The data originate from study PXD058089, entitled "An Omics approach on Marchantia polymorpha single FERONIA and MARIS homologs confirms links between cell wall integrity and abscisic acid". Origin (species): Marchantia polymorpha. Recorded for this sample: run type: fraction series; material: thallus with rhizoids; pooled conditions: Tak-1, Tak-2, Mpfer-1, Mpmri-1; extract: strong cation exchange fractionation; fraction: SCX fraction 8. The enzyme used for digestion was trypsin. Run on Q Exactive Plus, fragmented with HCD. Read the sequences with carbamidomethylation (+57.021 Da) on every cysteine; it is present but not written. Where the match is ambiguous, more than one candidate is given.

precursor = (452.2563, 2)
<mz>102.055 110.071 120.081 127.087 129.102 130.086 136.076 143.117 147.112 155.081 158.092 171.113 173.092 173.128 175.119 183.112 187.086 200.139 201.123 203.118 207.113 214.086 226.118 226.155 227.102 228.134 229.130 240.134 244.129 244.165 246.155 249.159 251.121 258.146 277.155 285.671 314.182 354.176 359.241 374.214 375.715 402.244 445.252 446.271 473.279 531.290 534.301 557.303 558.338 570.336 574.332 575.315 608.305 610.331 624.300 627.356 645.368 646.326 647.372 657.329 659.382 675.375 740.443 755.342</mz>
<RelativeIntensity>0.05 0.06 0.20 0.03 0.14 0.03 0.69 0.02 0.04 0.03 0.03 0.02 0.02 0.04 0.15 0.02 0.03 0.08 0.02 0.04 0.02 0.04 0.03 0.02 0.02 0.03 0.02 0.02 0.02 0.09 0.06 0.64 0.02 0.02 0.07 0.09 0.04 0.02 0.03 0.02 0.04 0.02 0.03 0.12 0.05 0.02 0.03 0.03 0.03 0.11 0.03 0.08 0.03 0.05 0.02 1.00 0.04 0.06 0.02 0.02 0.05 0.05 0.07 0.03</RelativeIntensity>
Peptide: YIGPAQVR
Assignment confidence: secure, 99%
Next best: none in contention
Theoretical neutral mass: 902.4974 Da
Error: +0.7 ppm
Explained intensity: 65%
Precursor neutral mass: 902.498 Da
Residues whose order the peaks leave open: Q6-V7
Fragment ions:
int(GP-CO) 127.087
imm(Y) 136.076
int(IG-CO) 143.117
int(GP) 155.081
y1-NH3+ 158.092
int(IG) 171.113
y1+ 175.119
int(QV-CO) 200.139
int(GPA) 226.118
int(QV) 228.134
a2+ 249.159
b2+ 277.155
y5++ 285.671
y6++ 314.182
int(GPAQ) 354.176
y3+ 402.244
y4+ 473.279
y5+ 570.336
y6-NH3+ 610.331
y6+ 627.356
y7+ 740.443